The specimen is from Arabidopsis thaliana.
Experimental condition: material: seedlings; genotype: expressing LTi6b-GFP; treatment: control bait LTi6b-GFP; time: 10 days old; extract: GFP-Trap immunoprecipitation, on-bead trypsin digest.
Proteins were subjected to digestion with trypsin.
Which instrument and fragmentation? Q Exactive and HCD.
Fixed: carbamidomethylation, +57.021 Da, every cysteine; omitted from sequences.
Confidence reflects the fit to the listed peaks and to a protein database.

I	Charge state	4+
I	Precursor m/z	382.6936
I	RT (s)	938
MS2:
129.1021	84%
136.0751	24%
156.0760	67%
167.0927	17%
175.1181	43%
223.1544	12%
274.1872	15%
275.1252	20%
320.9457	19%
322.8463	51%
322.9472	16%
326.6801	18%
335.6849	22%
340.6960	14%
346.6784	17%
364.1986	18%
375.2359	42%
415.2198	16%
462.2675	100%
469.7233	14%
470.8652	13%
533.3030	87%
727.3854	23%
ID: GGGNHQHIGHASTVR, 0.99
Mods: none | Formula: C62H98N26O20 | Theoretical neutral mass: 1526.7451 Da | Error: +0.1 ppm | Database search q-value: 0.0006 | Observed mass: 1526.745 Da | Termini: one end was not made by the enzyme
Peak identities:
| m/z | ion |
|---|---|
| 175.1181 | y1 |
| 274.1872 | y2 |
| 326.6801 | y6-H2O^2 |
| 335.6849 | y6^2 |
| 364.1986 | y7^2 |
| 375.2359 | y3 |
| 462.2675 | y4 |
| 533.3030 | y5 |
| 727.3854 | y7 |